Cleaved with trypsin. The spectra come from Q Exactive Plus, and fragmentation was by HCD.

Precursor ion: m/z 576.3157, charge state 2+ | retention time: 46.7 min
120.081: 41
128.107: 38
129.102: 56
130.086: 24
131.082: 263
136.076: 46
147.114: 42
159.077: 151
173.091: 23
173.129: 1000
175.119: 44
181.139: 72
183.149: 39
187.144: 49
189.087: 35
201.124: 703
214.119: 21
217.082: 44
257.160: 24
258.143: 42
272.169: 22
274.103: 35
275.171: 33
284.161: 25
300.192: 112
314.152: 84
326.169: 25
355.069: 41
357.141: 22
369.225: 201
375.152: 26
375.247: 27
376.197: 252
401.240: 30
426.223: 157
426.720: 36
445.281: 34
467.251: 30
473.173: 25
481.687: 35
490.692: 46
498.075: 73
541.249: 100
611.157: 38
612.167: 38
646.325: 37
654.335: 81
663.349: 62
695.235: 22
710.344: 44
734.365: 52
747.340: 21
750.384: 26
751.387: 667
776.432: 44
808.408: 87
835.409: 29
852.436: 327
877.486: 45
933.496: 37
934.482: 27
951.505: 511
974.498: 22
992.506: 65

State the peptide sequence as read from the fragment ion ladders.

The 2+ precursor ion, m/z 576.3157, has neutral mass 1150.617 Da.

Series: y; read from: C-terminus; start: water plus a proton (19.018):
y1 181.139: +162.121 = R(+6.02)
y3 426.223: +245.084 = a mass that would fit M + N
y4 541.249: +115.026 = D
y5 654.335: +113.086 = L/I
y6 751.387: +97.052 = P
y7 852.436: +101.049 = T
y8 951.505: +99.069 = V
What is left from the last y ion to MH+: 200.12 = a mass that would fit L/I + S, or T + V

From a start of one proton (1.007), the b ions read from the N-terminal end:
b2 201.124: +200.117 = a mass that would fit L/I + S, or T + V
b3 300.192: +99.068 = V
b4 401.240: +101.048 = T

What the steps support is [200.117]VTPLD[245.084]R[Label:13C(6)]; they leave the rest open. Mass does not tell L from I, so L stands for either.

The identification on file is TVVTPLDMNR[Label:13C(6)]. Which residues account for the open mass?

The gap of 200.117 is TV, calculated 200.116.
The gap of 245.084 is MN, calculated 245.083.
Its calculated mass is 1150.611 Da, and the precursor gives 1150.617.

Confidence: 0.99
Fragment annotation:
173.129	a2
201.124	b2
751.387	y6
951.505	y8
852.436	y7
376.197	y6²⁺
426.223	y3
300.192	b3
541.249	y4
654.335	y5
181.139	y1
734.365	y6-NH3
933.496	y8-H2O
426.720	y7²⁺
401.240	b4
467.251	y8-H2O²⁺
835.409	y7-NH3
934.482	y8-NH3
326.169	int(PLD)